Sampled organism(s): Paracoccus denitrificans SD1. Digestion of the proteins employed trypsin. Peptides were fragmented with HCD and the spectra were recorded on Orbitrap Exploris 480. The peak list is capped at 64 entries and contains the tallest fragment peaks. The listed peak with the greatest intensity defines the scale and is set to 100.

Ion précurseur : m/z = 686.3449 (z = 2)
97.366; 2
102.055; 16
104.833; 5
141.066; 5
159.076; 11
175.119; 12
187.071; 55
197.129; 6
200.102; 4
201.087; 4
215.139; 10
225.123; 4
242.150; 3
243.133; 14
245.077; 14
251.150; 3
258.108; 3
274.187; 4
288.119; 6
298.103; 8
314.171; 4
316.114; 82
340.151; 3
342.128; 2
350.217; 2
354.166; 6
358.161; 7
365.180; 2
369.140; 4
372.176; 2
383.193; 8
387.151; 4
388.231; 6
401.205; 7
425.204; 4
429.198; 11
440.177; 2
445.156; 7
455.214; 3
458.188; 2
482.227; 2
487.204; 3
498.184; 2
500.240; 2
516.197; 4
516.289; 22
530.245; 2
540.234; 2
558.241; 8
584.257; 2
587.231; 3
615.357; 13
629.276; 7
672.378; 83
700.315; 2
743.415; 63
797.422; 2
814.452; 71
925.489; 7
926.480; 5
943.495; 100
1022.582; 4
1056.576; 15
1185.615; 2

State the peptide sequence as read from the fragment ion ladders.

The precursor ion (m/z 686.3449, charge 2+) has a neutral mass of 1370.675 Da.

The y ions, taken from the C-terminus, build up from water plus a proton (19.018):
y1 175.119: +156.101 = R
y2 274.187: +99.068 = V
y3 388.231: +114.044 = N
y4 516.289: +128.058 = Q
y5 615.357: +99.068 = V
y6 672.378: +57.021 = G
y7 743.415: +71.037 = A
y8 814.452: +71.037 = A
y9 943.495: +129.043 = E
y10 1056.576: +113.081 = L/I
y11 1185.615: +129.039 = E
The last y ion falls 186.07 short of MH+, which corresponds to possibly W, or A + D, or E + G

Stepping through the b ions from the N-terminus, beginning from a proton (1.007):
b(n) 187.071: +186.064 = possibly W, or A + D, or E + G
b(n) 316.114: +129.043 = E
b(n) 429.198: +113.084 = L/I
b(n) 558.241: +129.043 = E
b(n) 629.276: +71.035 = A
b(n) 700.315: +71.039 = A

That gives [186.064 Da]ELEAAGVQNVR; these steps do not settle the rest. L = Leu or Ile.

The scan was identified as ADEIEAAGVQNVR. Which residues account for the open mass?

- AD: calculated 186.064, observed 186.064
Peptide mass: 1370.679 Da (calculated).

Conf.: 0.99
Ion assignments: 175.119 (y1); 274.187 (y2); 388.231 (y3); 516.289 (y4); 615.357 (y5); 672.378 (y6); 743.415 (y7); 814.452 (y8); 943.495 (y9); 1056.576 (y10); 1185.615 (y11); 187.071 (b2); 316.114 (b3); 429.198 (b4); 558.241 (b5); 629.276 (b6); 700.315 (b7); 797.422 (y8-17); 925.489 (y9-18); 298.103 (b3-18); 540.234 (b5-18); 159.076 (a2); 288.119 (a3); 401.205 (a4); 530.245 (a5); 200.102 (internal AAG); 201.087 (internal EA); 215.139 (internal EI-28); 225.123 (internal EI-18); 243.133 (internal EI); 245.077 (internal DE); 314.171 (internal IEA); 340.151 (internal DEI-18); 354.166 (internal EIE-18); 358.161 (internal DEI); 372.176 (internal EIE); 487.204 (internal DEIE); 102.055 (imm E)